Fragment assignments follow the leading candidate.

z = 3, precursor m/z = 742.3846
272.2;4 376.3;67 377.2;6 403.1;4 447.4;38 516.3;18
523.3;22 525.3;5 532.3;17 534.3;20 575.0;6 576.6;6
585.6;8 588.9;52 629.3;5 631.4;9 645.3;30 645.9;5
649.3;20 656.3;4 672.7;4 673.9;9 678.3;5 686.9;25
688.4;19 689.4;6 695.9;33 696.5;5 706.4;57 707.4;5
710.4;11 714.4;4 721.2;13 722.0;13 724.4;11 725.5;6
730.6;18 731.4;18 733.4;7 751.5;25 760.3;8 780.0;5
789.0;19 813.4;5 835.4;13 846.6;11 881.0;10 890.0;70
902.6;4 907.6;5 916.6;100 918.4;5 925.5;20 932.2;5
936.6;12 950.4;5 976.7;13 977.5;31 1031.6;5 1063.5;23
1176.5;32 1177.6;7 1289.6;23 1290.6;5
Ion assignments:
- y1, 376.3
- y2, 447.4
- y3, 534.3
- y4, 649.3
- y5, 706.4
- y6, 835.4
- y7, 936.6
- y8^2, 525.3
- b6, 950.4
- b7, 1063.5
- b8, 1176.5
- b8^2, 588.9
- b9, 1289.6
- b9^2, 645.3
- b10^2, 695.9
- b12^2, 789.0
- b13^2, 846.6
- b14^2, 890.0
- b15^2, 925.5
- y4-18, 631.4
- y5-18, 688.4
- y7-18, 918.4
- y8-18, 1031.6
- b10-18^2, 686.9
- b11-18^2, 751.5
- b12-18^2, 780.0
- b14-18^2, 881.0
- b15-18^2, 916.6
- a3, 532.3
- y8-18^2 or y3-18, 516.3
- y1+i, 377.2
- y5+i, 707.4
- b8+i, 1177.6
- b9+i, 1290.6
What it could be:
- (+229.16)-NS(+27.99)TEC(+57.02)TLILTEGDSAK(+229.16) (45%)
- (+229.16)-NST(+27.99)EC(+57.02)TLILTEGDSAK(+229.16) (25%)
- (+229.16)-NSTEC(+57.02)T(+27.99)LILTEGDSAK(+229.16) (20%)
These differ only in where the modification sits.
From protein: DNA topoisomerase 2-alpha (TOP2A, P11388)
Residues: 451-466
Protein's organism: Homo sapiens

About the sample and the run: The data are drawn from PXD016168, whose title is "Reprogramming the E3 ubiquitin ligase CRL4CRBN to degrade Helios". The origin of the sample is Homo sapiens. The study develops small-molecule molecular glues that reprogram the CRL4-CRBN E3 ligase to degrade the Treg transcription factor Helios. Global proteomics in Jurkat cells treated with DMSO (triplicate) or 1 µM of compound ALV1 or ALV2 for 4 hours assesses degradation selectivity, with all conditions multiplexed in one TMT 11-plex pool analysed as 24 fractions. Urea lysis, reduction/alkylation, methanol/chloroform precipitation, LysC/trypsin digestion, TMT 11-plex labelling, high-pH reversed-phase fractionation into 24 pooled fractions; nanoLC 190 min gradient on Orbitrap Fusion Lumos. Sample conditions: run type: fraction series; strain: Jurkat; material: cells; health: T-cell acute lymphoblastic leukemia cell line; time: 4 hours; tmt channels: vehicle (DMSO) x3, ALV1 1 µM, ALV2 1 µM; fraction: 3. Proteolytic enzyme: trypsin. Instrument: Orbitrap Fusion Lumos (fragmentation by CID). Fragment m/z values are accurate only to about 0.5.